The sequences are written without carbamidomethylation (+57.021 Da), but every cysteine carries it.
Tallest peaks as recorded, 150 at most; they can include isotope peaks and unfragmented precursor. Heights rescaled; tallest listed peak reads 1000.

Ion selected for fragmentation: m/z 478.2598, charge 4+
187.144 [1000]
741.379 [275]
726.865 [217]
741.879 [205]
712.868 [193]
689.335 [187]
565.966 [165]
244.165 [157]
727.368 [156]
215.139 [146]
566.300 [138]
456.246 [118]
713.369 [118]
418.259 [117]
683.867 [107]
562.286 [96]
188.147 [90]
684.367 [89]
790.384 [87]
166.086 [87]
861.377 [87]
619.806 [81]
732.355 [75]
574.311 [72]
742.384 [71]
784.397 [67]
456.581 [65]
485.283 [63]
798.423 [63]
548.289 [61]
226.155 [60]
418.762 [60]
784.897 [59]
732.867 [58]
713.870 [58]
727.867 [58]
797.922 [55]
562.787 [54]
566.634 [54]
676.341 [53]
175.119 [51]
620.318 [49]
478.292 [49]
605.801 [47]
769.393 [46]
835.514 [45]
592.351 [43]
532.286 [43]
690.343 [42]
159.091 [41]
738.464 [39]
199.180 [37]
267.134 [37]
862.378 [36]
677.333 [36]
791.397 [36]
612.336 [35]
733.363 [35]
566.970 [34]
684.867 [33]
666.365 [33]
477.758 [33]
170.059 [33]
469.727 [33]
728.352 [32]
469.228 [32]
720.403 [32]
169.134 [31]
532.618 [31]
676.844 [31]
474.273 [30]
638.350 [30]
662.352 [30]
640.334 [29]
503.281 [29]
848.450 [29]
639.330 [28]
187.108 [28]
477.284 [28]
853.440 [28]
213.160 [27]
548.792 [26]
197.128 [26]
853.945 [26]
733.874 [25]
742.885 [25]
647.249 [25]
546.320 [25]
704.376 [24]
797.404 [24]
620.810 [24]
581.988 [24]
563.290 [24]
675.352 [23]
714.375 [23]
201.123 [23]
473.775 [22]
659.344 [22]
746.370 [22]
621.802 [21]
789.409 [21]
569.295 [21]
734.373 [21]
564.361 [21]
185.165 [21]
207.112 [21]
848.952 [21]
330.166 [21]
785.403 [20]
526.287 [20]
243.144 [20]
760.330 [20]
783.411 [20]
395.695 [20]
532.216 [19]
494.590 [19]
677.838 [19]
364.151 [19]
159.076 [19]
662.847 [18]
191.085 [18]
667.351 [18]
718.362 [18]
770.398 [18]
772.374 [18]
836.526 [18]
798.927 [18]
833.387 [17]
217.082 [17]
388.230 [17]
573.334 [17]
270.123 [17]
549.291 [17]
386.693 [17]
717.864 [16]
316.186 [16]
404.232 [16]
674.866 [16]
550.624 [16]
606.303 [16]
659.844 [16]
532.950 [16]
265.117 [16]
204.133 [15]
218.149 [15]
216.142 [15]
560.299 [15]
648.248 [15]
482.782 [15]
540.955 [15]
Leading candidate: TLTIDMRDEPGARPIPK [0.90]
Formula: C82H140N24O26S
Precursor mass error: +0.5 ppm
Matched intensity: 48%
Bonds covered: 8 of 16
What each peak is:
244.165	y2
738.464	y7
835.514	y8
418.259	y8++
482.782	y9++
683.867	y12++
456.246	y12+++
741.379	y13++
494.590	y13+++
797.922	y14++
532.286	y14+++
848.450	y15++
565.966	y15+++
215.139	b2
316.186	b3
226.155	y2-H2O
473.775	y9-H2O++
474.273	y9-NH3++
674.866	y12-H2O++
675.352	y12-NH3++
732.867	y13-NH3++
789.409	y14-NH3++
197.128	b2-H2O
526.287	b5-H2O
187.144	a2
330.166	internal-TID
532.216	internal-MRDE
188.147	a2 isotope
216.142	b2 isotope
418.762	y8++ isotope
456.581	y12+++ isotope
532.618	y14+++ isotope
532.950	y14+++ 2nd isotope
566.300	y15+++ isotope
566.634	y15+++ 2nd isotope
566.970	y15+++ 3rd isotope
684.367	y12++ isotope
684.867	y12++ 2nd isotope
733.363	y13-NH3++ isotope
741.879	y13++ isotope
742.384	y13++ 2nd isotope
742.885	y13++ 3rd isotope
798.423	y14++ isotope
798.927	y14++ 2nd isotope
848.952	y15++ isotope

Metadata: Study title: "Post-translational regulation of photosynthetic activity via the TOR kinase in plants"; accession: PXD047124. This one is from Nicotiana benthamiana. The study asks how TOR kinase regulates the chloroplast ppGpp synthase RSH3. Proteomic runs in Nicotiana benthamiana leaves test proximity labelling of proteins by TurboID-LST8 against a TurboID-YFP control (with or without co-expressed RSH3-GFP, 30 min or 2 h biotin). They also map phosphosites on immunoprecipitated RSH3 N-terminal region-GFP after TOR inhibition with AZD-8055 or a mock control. Sample conditions: material: leaf; treatment: AZD-8055 (TOR inhibitor); dose: 10 µM. Protein cleavage by trypsin. Fragmentation was carried out by HCD, with Q Exactive as the instrument.